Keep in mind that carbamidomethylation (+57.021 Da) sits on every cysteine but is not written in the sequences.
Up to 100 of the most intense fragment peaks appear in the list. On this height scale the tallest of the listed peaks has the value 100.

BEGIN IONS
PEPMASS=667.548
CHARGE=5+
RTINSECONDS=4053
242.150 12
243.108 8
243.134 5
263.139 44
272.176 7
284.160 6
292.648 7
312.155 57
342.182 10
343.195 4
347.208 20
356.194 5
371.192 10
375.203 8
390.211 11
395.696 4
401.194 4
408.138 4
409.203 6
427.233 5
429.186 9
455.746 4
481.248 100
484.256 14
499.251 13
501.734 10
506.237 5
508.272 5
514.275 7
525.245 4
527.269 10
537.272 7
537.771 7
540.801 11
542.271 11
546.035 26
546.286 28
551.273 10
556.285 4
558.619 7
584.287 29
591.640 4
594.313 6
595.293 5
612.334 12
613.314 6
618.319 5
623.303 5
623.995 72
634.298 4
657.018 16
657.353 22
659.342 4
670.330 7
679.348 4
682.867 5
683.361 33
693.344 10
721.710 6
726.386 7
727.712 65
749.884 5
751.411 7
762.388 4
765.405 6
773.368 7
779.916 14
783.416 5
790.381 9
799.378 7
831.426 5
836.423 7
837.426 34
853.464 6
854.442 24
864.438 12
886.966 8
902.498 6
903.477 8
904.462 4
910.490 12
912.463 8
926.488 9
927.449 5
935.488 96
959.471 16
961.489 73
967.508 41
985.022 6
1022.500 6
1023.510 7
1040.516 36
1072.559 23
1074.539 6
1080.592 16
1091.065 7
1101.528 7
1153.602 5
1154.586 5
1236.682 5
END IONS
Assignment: GALEGALGGQWIPDVPVDGHGAGVIGGGIVGHGSAR (99%)
Modified residues: none | Molecular formula: C146H229N45O45 | Theoretical neutral mass: 3332.7014 Da | Explained intensity: 65% | Bond coverage: 24 of 35 | From protein: Uncharacterized protein (PSYICH_LOCUS2887, A0A9P0G8D1) | Observed mass: 3332.704 Da | Residues whose order the peaks leave open: G1-L3, G5-A6, P13-D14, G21-A22, G23-V24, G28-I29, G33-R36
Explained peaks:
390.21: y4
527.27: y5
584.29: y6
292.65: y6^2+
683.36: y7
342.18: y7^2+
853.46: y9
427.23: y9^2+
910.49: y10
455.75: y10^2+
967.51: y11
484.26: y11^2+
1080.59: y12
540.80: y12^2+
1236.68: y14
682.87: y16^2+
751.41: y17^2+
779.92: y18^2+
837.43: y19^2+
558.62: y19^3+
886.97: y20^2+
591.64: y20^3+
935.49: y21^2+
624.00: y21^3+
985.02: y22^2+
657.02: y22^3+
1091.07: y24^2+
727.71: y24^3+
765.41: y25^3+
242.15: b3
371.19: b4
499.25: b6
612.33: b7
726.39: b9
854.44: b10
1040.52: b11
1153.60: b12
926.49: y21-18^2+
481.25: b6-18
836.42: b10-18
1022.50: b11-18
243.11: int. GGQ
243.13: int. LE
312.16: int. PDV
356.19: int. LGGQ
429.19: int. GGQW
506.24: int. PVDGH
623.30: int. PDVPVD
657.35: y22^3+ isotope
1023.51: b11-18 isotope

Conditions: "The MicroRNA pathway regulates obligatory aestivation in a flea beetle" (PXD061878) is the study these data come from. The analysed material came from Psylliodes chrysocephalus. Recorded for this sample: material: whole body, adult females (pool of 4). Proteins were proteolysed with trypsin. The spectra come from Q Exactive, and fragmentation was by HCD.